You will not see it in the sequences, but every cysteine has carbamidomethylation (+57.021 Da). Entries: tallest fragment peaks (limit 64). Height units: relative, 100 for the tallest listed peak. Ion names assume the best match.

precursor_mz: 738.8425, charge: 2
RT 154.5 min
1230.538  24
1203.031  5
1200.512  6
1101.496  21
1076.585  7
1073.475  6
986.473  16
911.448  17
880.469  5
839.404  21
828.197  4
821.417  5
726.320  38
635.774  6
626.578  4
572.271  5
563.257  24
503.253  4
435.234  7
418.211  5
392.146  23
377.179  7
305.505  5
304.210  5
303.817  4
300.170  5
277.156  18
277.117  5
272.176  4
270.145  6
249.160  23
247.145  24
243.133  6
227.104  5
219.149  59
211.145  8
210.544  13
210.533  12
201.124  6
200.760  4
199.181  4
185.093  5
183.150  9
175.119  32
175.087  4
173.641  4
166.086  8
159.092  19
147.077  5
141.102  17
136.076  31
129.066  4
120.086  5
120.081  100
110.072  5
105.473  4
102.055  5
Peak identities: y1 +R 175.119, y3 +SD 377.179, y4 +W 563.257, y5 +Y 726.320, y6 +I 839.404, y7 +F 986.473, y8 +D 1101.496, y9 +E 1230.538, b2 +VF 247.145, a2 219.149, internal IY-CO 249.160, internal FE 277.117, internal IY 277.156, internal FED 392.146, Imm-E 102.055, Imm-F 120.081, Imm-Y 136.076, Imm-W 159.092
Call: VFEDFIYWSDR [99%]
PTMs: none
Elemental formula: C71H93N15O20
Explained intensity: 67%
Bonds covered: 8 of 10
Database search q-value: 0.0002
Source protein: Prolow-density lipoprotein receptor-related protein 1 (LRP1, Q07954)
Cleavage: one end was not made by the enzyme

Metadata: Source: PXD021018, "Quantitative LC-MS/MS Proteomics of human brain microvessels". Sample source (organism): Homo sapiens. Digestion enzyme: trypsin. Spectra were recorded on Q Exactive HF using HCD fragmentation.